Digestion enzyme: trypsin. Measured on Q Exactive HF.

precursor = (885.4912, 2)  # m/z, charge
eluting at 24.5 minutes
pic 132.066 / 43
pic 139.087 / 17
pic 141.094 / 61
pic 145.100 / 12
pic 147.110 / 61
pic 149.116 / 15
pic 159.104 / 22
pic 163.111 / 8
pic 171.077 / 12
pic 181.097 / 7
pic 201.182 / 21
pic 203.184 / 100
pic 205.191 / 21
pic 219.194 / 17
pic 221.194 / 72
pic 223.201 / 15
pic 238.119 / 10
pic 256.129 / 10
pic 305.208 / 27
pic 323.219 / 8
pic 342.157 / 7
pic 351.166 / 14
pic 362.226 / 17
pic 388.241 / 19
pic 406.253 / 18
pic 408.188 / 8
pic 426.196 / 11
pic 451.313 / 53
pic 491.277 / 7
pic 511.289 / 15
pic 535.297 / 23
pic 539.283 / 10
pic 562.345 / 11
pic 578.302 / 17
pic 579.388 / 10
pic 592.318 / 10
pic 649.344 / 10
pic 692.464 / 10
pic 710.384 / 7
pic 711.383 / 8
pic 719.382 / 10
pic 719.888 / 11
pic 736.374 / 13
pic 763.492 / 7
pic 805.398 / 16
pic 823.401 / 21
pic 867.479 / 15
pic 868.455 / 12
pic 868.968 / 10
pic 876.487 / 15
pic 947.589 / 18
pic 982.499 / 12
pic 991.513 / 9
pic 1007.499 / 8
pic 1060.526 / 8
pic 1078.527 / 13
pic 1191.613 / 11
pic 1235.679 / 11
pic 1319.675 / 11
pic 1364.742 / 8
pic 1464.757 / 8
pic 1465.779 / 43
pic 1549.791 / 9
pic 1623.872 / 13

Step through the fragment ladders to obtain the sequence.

For the precursor at m/z 885.4912 in charge state 2+, the neutral mass is 1768.968 Da.

y series from the C-terminal end, starting value H2O + H+ (19.018):
y1 451.313: +432.295 = K(+304.21)
y2 579.388: +128.075 = Q
y3 692.464: +113.076 = L/I
y4 763.492: +71.028 = A
y6 947.589: +184.097 = a gap (could be P + S, in either order)
y? 1235.679: +288.090 = a gap (could be C(+57.02) + Q, in either order)
From the end of the y ladder to the whole peptide (MH+): 534.30 = a gap (could be E + T, or M + V, after taking off the terminal +304.21, in either order)

b series, read from the N-terminus, beginning at a proton (1.007):
b1 406.253: +405.246 = T with the terminal +304.21
b2 535.297: +129.044 = E
b3 592.318: +57.021 = G
b4 649.344: +57.026 = G
b5 736.374: +87.030 = S
b6 823.401: +87.027 = S
b8 1007.499: +184.098 = a gap (could be P + S, in either order)
b9 1078.527: +71.028 = A
b10 1191.613: +113.086 = L/I
b11 1319.675: +128.062 = Q
MH+ - H2O - last b ion: 432.29 = K(+304.21)

What the steps support is (itraq8)-TEGGSS[184.098]ALQK(itraq8); they leave the rest open. L stands for leucine or isoleucine, which have the same mass.

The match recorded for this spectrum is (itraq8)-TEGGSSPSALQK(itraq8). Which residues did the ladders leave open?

PS weighs 184.085, for the gap of 184.098.
The whole peptide comes to 1768.978 Da, against 1768.968 measured.

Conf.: 99%
Fragment assignments: {"int PSA-H2O": 238.119, "int PSA": 256.129, "b1": 406.253, "y1": 451.313, "b2": 535.297, "y2-NH3": 562.345, "y2": 579.388, "b3": 592.318, "b4": 649.344, "y3": 692.464, "b5": 736.374, "y4": 763.492, "b6-H2O": 805.398, "b6": 823.401, "prec-H2O++": 876.487, "y6": 947.589, "b8": 1007.499, "b9-H2O": 1060.526, "b9": 1078.527, "b10": 1191.613, "y10": 1235.679, "b11": 1319.675, "y11": 1364.742}